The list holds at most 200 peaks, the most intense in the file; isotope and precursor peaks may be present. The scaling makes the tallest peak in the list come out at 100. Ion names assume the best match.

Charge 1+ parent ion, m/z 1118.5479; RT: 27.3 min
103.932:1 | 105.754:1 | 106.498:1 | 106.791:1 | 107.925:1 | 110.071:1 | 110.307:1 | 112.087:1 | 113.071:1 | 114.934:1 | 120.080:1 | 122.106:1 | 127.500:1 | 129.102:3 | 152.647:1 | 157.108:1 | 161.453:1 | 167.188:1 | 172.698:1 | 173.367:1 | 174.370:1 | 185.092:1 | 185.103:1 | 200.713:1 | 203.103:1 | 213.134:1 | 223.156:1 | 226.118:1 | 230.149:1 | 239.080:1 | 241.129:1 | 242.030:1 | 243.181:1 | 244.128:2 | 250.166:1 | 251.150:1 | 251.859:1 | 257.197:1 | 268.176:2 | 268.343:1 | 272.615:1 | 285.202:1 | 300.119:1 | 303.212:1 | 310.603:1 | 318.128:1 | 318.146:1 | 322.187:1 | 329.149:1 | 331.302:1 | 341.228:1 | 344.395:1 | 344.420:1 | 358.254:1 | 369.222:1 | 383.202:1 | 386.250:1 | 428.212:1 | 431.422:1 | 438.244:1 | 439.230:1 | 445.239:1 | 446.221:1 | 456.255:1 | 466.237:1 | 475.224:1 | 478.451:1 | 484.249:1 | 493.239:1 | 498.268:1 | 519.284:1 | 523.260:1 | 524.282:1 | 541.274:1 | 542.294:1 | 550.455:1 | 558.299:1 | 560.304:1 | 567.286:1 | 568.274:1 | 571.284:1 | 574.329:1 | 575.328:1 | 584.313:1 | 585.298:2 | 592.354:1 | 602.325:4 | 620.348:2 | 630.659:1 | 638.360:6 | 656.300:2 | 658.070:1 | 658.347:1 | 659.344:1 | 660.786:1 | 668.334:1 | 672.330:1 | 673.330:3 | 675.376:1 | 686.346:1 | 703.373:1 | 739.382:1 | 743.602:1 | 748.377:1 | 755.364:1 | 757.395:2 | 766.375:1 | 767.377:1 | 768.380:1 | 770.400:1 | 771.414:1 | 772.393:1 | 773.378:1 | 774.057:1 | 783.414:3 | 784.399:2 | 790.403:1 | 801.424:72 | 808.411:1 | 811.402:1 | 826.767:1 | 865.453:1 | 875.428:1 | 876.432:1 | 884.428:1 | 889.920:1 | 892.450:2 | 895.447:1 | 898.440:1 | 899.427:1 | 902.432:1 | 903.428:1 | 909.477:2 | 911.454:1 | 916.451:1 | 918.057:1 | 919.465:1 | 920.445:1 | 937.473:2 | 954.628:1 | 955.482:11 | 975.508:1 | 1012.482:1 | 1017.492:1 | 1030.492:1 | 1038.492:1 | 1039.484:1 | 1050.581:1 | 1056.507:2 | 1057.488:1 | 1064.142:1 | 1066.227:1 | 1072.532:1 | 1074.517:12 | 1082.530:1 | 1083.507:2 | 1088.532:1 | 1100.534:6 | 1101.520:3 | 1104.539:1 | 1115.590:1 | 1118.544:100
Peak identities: 329.149 -> y2; 673.330 -> y5; 801.424 -> y6; 916.451 -> y7; 1017.492 -> y8; 203.103 -> b2; 318.128 -> b3; 446.221 -> b4; 602.325 -> b5; 703.373 -> b6; 790.403 -> b7; 937.473 -> b8; 656.300 -> y5-NH3; 783.414 -> y6-H2O; 784.399 -> y6-NH3; 898.440 -> y7-H2O; 899.427 -> y7-NH3; 428.212 -> b4-H2O; 584.313 -> b5-H2O; 585.298 -> b5-NH3; 686.346 -> b6-NH3; 772.393 -> b7-H2O; 773.378 -> b7-NH3; 919.465 -> b8-H2O; 920.445 -> b8-NH3; 574.329 -> a5; 675.376 -> a6; 909.477 -> a8; 1100.534 -> precursor-H2O; 1101.520 -> precursor-NH3; 1118.544 -> precursor; 244.128 -> int. DK; 285.202 -> int. KR; 386.250 -> int. KRT; 112.087 -> imm R-NH3; 120.080 -> imm F
Peptide matches:
1. TTDKRTSFY - 99%
Matched intensity: 72% | Cleavages seen: 8 of 8 | Stretches of unproven order: none

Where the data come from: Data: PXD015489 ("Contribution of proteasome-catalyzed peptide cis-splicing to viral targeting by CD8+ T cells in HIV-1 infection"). The analysed material came from Homo sapiens. Protease digestion: not performed. MS instrument: Orbitrap Fusion Lumos.